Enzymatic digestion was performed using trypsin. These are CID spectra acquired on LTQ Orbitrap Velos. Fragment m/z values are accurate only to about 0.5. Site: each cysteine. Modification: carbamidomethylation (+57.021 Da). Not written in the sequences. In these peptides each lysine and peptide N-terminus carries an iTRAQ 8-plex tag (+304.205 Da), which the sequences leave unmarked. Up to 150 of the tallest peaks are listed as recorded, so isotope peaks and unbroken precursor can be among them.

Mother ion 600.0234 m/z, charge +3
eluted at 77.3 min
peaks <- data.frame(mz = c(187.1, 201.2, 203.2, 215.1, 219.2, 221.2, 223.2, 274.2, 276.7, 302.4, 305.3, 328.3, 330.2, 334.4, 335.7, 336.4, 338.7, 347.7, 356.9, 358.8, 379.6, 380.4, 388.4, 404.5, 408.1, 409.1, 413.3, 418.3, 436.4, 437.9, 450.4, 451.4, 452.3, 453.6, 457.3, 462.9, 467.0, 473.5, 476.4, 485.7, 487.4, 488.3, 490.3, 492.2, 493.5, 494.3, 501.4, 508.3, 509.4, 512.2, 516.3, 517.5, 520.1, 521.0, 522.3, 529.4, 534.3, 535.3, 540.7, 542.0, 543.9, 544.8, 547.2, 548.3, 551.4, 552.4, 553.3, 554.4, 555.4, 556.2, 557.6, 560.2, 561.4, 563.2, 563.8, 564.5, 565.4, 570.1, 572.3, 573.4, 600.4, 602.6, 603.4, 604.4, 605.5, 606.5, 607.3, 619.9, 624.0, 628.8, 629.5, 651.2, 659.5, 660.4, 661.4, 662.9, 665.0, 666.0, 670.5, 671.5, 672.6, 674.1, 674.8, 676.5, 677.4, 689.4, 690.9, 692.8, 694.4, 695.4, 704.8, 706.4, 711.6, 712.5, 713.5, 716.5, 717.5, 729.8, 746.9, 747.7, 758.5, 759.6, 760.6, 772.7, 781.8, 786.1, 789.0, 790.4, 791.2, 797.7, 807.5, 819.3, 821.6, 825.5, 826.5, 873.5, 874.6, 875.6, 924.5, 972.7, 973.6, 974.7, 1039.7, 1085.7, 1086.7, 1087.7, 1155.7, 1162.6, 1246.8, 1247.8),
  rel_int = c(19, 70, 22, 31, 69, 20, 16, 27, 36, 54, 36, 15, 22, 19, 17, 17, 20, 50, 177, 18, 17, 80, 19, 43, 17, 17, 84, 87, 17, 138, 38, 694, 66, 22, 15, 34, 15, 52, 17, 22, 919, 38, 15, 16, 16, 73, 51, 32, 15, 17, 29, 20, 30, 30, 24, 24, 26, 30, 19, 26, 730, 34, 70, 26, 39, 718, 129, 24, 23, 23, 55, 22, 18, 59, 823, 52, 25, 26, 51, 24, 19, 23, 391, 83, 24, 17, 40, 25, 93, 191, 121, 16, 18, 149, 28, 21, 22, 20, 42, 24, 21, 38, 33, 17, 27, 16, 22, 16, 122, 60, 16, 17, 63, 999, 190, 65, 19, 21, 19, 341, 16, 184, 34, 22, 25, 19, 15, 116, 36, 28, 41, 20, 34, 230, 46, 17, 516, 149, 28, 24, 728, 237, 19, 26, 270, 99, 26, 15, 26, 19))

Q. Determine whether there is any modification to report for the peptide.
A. No.

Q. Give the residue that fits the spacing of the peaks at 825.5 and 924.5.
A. Delta = 99.0; match: valine (V) (residue mass 99.1).

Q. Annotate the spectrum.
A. 451.4 [y1]; 552.4 [y2]; 712.5 [y3]; 356.9 [y3^2+]; 825.5 [y4]; 413.3 [y4^2+]; 924.5 [y5]; 462.9 [y5^2+]; 690.9 [y9^2+]; 418.3 [b1]; 660.4 [b3]; 759.6 [b4]; 874.6 [b5]; 437.9 [b5^2+]; 973.6 [b6]; 487.4 [b6^2+]; 1086.7 [b7]; 543.9 [b7^2+]; 1246.8 [b8]; 624.0 [b8^2+]; 694.4 [y3-18]; 807.5 [y4-18]; 529.4 [b2-18]; 452.3 [y1 isotope]; 553.3 [y2 isotope]; 661.4 [b3 isotope]; 713.5 [y3 isotope]; 760.6 [b4 isotope]; 826.5 [y4 isotope]; 875.6 [b5 isotope]; 974.7 [b6 isotope]; 1087.7 [b7 isotope]; 1247.8 [b8 isotope]

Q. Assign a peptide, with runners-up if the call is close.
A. IELVDVLCTK (firm)